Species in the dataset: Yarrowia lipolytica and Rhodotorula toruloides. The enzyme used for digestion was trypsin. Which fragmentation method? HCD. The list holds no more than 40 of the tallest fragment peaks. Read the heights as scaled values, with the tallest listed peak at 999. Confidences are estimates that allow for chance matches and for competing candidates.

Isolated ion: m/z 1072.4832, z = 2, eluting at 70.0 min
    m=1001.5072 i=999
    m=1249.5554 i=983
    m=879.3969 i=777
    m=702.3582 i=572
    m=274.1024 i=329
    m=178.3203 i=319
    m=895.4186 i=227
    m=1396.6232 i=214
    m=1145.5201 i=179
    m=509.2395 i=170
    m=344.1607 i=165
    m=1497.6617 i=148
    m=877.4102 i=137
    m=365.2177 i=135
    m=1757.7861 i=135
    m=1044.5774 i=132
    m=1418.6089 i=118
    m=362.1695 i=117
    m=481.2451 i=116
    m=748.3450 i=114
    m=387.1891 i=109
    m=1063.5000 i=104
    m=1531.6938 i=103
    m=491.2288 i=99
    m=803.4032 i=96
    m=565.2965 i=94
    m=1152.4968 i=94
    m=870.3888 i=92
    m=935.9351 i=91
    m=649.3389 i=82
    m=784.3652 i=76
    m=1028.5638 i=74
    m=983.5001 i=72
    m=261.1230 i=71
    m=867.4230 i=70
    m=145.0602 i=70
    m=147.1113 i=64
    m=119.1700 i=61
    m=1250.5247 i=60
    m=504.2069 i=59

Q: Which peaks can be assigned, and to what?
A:
- 147.1113: y(1)
- 365.2177: y(3)
- 565.2965: y(5)
- 702.3582: y(6)
- 803.4032: y(7)
- 1001.5072: y(9)
- 1152.4968: y(10)
- 1249.5554: y(11)
- 1396.6232: y(12)
- 1497.6617: y(13)
- 1757.7861: y(15)
- 879.3969: y(15)++
- 935.9351: y(16)++
- 145.0602: b(2)
- 274.1024: b(3)
- 387.1891: b(4)
- 748.3450: b(7)
- 895.4186: b(8)
- 983.5001: y(9)-H2O
- 870.3888: y(15)-H2O++
- 877.4102: b(8)-H2O
- 867.4230: a(8)
- 261.1230: internal PY
- 344.1607: internal PYT-H2O
- 362.1695: internal PYT
- 509.2395: internal PYTF

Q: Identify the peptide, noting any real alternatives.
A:
- SGELPYTFPC[Trioxidation]PTTHAEFAK | 90%

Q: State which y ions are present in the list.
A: y1, y3, y5, y6, y7, y9, y10, y11, y12, y13, y15 and y16.